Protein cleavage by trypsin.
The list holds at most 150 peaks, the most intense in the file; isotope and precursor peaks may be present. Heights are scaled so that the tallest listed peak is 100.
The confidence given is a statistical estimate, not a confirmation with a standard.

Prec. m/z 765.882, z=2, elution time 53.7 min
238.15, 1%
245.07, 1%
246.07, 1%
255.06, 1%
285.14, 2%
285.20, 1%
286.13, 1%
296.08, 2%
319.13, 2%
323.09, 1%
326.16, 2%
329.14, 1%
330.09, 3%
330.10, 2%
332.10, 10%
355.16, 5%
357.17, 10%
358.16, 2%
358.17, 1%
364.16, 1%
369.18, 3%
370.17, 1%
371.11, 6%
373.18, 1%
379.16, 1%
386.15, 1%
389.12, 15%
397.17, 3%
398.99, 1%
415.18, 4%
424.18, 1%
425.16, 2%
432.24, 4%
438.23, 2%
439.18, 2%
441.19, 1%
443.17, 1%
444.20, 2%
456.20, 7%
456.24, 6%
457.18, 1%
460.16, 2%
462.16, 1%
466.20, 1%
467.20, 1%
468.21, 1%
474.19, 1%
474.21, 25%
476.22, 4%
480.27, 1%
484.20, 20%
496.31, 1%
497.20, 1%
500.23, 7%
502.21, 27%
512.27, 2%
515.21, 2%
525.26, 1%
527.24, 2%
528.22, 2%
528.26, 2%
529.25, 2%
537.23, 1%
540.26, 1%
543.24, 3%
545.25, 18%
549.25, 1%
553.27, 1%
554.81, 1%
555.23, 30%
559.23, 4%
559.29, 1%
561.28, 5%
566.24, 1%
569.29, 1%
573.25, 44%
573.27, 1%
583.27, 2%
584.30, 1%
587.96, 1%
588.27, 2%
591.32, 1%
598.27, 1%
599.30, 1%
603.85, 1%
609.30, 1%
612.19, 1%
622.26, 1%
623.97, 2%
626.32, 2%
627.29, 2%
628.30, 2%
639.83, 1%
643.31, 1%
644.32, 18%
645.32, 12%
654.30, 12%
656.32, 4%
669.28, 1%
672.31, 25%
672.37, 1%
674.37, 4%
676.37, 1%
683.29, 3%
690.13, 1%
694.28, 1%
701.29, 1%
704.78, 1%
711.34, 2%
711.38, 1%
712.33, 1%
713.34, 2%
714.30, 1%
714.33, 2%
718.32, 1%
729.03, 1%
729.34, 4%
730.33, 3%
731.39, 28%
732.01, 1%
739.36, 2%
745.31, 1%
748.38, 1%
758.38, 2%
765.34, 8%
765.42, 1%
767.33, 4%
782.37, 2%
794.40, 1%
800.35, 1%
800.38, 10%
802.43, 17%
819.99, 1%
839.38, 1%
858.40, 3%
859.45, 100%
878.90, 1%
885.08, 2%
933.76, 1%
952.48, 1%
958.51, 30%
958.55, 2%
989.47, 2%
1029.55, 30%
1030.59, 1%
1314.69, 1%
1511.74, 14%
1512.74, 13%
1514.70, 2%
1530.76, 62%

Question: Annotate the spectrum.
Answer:
432.24: y4
561.28: y5 +E
674.37: y6 +L
731.39: y7 +G
802.43: y8 +A
859.45: y9 +G
958.51: y10 +V
1029.55: y11 +A
1314.69: y14 +DGL
332.10: b3 +SED
389.12: b4 +G
502.21: b5 +L
573.25: b6 +A
672.31: b7 +V
729.34: b8 +G
800.38: b9 +A
591.32: y13-H2O 2+
371.11: b4-H2O
484.20: b5-H2O
555.23: b6-H2O
654.30: b7-H2O
711.34: b8-H2O
782.37: b9-H2O
839.38: b10-H2O
952.48: b11-H2O
474.21: a5
545.25: a6
644.32: a7
1530.76: parent
245.07: ED internal
357.17: DGLA internal
358.16: LED internal
415.18: EDGL internal
645.32: a7 13C

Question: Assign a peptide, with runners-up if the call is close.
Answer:
1) SEDGLAVGAGLEDLGK | 99%

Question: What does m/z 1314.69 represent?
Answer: m/z 1314.69: y14, the last 14 residues (DGLAVGAGLEDLGK), charge 1+.

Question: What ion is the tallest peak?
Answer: m/z 859.45 is identified as y9, representing the last 9 residues (GAGLEDLGK), charge 1+.

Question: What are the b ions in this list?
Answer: b3, b4, b5, b6, b7, b8 and b9.

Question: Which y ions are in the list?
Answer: y4, y5, y6, y7, y8, y9, y10, y11 and y14.